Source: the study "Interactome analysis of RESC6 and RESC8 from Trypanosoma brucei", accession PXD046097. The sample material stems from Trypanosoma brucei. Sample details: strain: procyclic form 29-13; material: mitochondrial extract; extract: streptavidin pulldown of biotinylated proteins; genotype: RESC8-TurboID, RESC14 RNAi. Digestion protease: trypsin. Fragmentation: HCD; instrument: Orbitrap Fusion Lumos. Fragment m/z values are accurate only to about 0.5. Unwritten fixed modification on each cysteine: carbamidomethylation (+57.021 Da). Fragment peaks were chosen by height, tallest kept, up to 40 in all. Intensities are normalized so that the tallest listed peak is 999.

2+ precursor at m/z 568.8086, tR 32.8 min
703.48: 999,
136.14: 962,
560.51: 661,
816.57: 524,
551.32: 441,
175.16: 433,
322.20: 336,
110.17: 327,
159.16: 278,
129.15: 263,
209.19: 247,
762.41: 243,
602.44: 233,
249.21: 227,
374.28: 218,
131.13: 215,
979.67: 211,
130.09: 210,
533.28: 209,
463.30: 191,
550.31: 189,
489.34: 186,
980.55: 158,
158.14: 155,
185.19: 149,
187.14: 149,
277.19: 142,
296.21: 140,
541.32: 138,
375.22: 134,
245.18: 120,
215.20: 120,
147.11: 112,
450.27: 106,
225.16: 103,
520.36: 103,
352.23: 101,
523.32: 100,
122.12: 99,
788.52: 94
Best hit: RAYEIEISR (confidence 0.98)
PTMs: none | Molecular formula: C49H81N15O16 | Theoretical neutral mass: 1135.5986 Da | Precursor error: +3.6 ppm | Backbone bonds with an ion: 3 of 8 | Protein: Paraflagellar rod component Par4, putative (Tb05.45E22.830, Q57Z01) | Observed mass: 1135.603 Da | Order not shown by the fragments: R1-E4, I5-E6, I7-S8
Peak labels: a_1 at 129.15, immonium Y at 136.14, y_1-NH3 at 158.14, y_1 at 175.16, y_2-NH3 at 245.18, b_3-NH3 at 374.28, b_4 at 520.36, b_6 at 762.41